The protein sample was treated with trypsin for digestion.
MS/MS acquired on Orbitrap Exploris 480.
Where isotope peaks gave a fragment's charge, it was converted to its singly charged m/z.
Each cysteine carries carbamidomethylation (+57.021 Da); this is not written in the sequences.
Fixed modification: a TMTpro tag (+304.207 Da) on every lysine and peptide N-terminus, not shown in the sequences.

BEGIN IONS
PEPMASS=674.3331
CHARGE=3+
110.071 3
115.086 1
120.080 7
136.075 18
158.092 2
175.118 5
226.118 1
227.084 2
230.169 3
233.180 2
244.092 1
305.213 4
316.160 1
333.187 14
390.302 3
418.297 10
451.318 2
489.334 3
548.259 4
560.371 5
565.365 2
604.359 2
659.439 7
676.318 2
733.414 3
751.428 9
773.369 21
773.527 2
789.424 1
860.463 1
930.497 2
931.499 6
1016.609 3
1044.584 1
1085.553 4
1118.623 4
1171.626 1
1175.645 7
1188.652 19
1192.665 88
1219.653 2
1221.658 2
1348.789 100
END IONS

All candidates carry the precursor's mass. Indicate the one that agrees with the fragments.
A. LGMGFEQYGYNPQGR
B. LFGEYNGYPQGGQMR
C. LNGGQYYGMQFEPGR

The answer is B.

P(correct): 99%
Fragment ions: 773.37 [y7], 136.08 [imm. Y], 418.30 [b1], 751.43 [b4], 120.08 [imm. F], 175.12 [y1], 305.21 [whole tag], 548.26 [y5], 1085.55 [b7], 390.30 [a1], 733.41 [b4-H2O], 565.37 [b2], 676.32 [y6], 158.09 [y1-NH3]